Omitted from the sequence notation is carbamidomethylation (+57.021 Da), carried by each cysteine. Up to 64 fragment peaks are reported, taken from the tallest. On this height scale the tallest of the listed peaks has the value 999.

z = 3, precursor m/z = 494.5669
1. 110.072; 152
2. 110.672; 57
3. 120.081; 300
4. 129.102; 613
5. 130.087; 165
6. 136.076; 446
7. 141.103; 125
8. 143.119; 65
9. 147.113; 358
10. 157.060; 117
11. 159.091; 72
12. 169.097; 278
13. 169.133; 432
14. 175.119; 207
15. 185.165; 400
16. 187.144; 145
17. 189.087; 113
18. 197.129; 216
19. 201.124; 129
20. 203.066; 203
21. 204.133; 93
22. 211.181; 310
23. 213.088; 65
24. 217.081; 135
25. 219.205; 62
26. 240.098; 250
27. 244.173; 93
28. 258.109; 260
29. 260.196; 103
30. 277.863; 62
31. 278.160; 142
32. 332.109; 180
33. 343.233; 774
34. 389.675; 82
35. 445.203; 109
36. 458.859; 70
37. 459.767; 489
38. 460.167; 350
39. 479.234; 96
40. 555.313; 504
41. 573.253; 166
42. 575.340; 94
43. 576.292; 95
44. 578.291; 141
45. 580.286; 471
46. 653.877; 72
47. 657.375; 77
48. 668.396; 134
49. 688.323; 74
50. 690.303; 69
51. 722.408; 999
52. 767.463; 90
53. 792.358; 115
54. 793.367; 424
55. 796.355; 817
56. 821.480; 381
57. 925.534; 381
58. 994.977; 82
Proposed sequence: SDEQLISETNW(kyn)R (85%)
Monoisotopic mass: 1480.6794 Da | Precursor error: -0.4 ppm | Explained intensity: 20% | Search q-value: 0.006 | Protein: Thioredoxin-related protein (SAMN05444388_11575, A0A1M5V0N9) | Protein positions: 184-195 | Protein's organism: Flavobacterium johnsoniae | Observed mass: 1480.679 Da | Order taken from the database: S1-D2, S7-E8, N10-W11
Interpreted peaks: 159.091 (immonium W) | 175.119 (y1) | 203.066 (b2) | 332.109 (b3) | 389.675 (y6-H2O++) | 460.167 (b4) | 479.234 (y3) | 573.253 (b5) | 580.286 (y4) | 796.355 (y6)

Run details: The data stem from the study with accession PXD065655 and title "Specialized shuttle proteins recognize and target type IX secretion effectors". The sample is from Flavobacterium johnsoniae. Conditions of this sample: strain: CJ1827 (streptomycin-resistant derivative of ATCC 17061); material: cell lysate; medium: Casitone Yeast Extract (CYE); extract: anti-GFP co-immunoprecipitation after DSSO cross-linking. The enzyme used for digestion was trypsin. Measurements were performed with Q Exactive Plus as the instrument. The software merged each recognised isotope cluster into one peak at charge 1.